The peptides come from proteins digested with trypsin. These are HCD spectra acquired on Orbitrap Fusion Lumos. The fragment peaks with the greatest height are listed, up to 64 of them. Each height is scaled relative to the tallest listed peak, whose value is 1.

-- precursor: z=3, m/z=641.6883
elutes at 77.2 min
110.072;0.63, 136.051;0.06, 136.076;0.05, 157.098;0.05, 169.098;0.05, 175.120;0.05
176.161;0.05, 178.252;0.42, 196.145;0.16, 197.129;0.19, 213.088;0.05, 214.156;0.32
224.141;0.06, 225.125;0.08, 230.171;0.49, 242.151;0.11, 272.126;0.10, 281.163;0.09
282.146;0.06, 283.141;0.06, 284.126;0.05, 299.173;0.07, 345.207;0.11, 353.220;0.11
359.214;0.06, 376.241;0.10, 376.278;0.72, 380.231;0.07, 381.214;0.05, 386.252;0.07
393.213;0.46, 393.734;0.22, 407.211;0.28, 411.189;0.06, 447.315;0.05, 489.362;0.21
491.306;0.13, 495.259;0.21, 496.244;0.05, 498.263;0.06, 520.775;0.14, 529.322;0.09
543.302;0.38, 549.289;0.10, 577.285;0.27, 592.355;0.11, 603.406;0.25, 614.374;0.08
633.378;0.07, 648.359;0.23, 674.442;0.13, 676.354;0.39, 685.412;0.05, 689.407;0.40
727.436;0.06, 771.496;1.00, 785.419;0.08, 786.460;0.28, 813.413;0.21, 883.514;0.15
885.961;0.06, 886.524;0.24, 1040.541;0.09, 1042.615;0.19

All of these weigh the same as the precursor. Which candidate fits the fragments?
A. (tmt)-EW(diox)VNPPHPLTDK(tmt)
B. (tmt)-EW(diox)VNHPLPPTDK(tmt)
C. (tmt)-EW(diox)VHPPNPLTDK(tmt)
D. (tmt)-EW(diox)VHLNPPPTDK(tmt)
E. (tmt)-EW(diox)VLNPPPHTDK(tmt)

D, (tmt)-EW(diox)VHLNPPPTDK(tmt). Count the b and y ions that match: 7 for A, 10 for B, 9 for C, 15 for D and 6 for E.

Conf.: 90%
Identified fragments: 110.07 = immonium H; 230.17 = tag ion; 345.21 = y4²⁺; 359.21 = b1; 376.28 = y1; 393.21 = int. PPPT; 393.73 = y5²⁺; 407.21 = b4²⁺; 411.19 = int. PPTD; 491.31 = y2; 520.78 = b6²⁺; 549.29 = a2; 577.29 = b2; 592.36 = y3; 648.36 = a3; 676.35 = b3; 689.41 = y4; 785.42 = a4; 786.46 = y5; 813.41 = b4; 883.51 = y6; 1040.54 = b6